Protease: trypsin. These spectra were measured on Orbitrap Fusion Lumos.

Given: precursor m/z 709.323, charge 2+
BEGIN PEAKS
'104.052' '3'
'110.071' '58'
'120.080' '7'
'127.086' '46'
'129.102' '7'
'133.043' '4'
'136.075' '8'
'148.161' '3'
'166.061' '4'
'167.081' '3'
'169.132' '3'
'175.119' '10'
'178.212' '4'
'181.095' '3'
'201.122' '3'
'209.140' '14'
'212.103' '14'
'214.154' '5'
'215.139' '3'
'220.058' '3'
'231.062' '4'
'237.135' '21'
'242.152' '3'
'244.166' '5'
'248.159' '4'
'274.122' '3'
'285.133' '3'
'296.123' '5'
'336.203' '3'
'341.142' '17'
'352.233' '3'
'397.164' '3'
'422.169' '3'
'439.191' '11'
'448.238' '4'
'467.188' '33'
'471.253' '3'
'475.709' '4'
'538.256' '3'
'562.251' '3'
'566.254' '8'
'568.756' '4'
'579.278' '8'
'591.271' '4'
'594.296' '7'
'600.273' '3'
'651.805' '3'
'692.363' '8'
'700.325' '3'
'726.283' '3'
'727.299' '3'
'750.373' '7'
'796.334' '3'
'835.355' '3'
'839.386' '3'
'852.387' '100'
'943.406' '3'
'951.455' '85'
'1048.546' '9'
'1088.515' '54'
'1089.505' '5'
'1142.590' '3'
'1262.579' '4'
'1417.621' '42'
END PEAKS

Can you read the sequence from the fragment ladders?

The 2+ precursor ion, m/z 709.323, has neutral mass 1416.631 Da.

y-ion series, C-terminus onward, starting at 19.018 (water plus a proton):
y1 175.119: +156.101 = R
y3 448.238: +273.119 = a gap that may be C(+57.02) + L/I, or S + W (this step gives no order)
y4 579.278: +131.040 = M
y5 692.363: +113.085 = L/I
y6 852.387: +160.024 = C(+57.02)
y7 951.455: +99.068 = V
y8 1088.515: +137.060 = H
Mass difference, last y ion to MH+: 329.12 = unidentified residues

b ladder as read from the N-terminus, with a proton (1.007) as the base:
b2 231.062: +230.055 = possibly D + D
b4 467.188: +236.126 = a gap that may be H + V (this step gives no order)
b5 566.254: +99.066 = V
b6 726.283: +160.029 = C(+57.02)
b7 839.386: +113.103 = L/I

Given the precursor mass, the b ion at 231.062 and the y ion at 1088.515 break bonds that are 99.07 apart: V

Sequence with mass gaps: (230.055 Da)VHVC(+57.02)LM(273.119 Da)R. L is written for L/I.

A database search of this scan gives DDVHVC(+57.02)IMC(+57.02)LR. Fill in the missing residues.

Gap 230.055 -> DD (230.054)
Gap 273.119 -> C(+57.02)L (273.115)
Whole peptide: calculated 1416.631 Da, measured 1416.631.

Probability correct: 99%
Explained peaks:
| m/z | ion |
|---|---|
| 104.052 | imm(M) |
| 110.071 | imm(H) |
| 133.043 | imm(C(cam)) |
| 175.119 | y1 |
| 209.140 | internal VH-CO |
| 231.062 | b2 |
| 237.135 | internal VH |
| 274.122 | internal C(+57.02)I |
| 336.203 | internal VHV |
| 397.164 | internal HVC(+57.02) |
| 439.191 | a4 |
| 448.238 | y3 |
| 467.188 | b4 |
| 562.251 | y4-NH3 |
| 566.254 | b5 |
| 579.278 | y4 |
| 594.296 | y9++ |
| 651.805 | y10++ |
| 692.363 | y5 |
| 700.325 | precursor-H2O++ |
| 726.283 | b6 |
| 835.355 | y6-NH3 |
| 839.386 | b7 |
| 852.387 | y6 |
| 951.455 | y7 |
| 1088.515 | y8 |